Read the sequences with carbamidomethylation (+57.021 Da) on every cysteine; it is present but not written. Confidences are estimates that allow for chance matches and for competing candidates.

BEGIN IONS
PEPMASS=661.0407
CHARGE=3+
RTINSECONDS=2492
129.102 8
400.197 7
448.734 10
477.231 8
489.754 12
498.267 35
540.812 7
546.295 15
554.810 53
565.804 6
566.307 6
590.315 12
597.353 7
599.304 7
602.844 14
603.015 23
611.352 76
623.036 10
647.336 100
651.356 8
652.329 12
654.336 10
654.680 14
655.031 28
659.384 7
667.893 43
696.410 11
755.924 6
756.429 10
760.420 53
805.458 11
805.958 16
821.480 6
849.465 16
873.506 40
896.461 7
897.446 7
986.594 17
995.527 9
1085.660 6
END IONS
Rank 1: NPQTKQAQVLLLGLDSAGK
Estimated confidence: good
Modifications: none
Chemical formula: C86H149N25O28
Theoretical neutral mass: 1980.1004 Da
Neutral mass: 1980.100 Da
Peak annotations: 477.231: y5, 590.315: y6, 647.336: y7, 760.420: y8, 873.506: y9, 986.594: y10, 1085.660: y11, 821.480: y16++, 896.461: b8, 448.734: b8++, 995.527: b9, 498.267: b9++, 554.810: b10++, 611.352: b11++, 667.893: b12++, 696.410: b13++, 129.102: y1-H2O, 489.754: b9-NH3++, 546.295: b10-NH3++, 602.844: b11-NH3++, 659.384: b12-NH3++

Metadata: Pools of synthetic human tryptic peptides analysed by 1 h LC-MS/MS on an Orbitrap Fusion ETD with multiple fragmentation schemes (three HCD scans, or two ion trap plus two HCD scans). The sample: run type: standard. Method used for fragmentation: HCD. Sample: chemically synthesised peptides.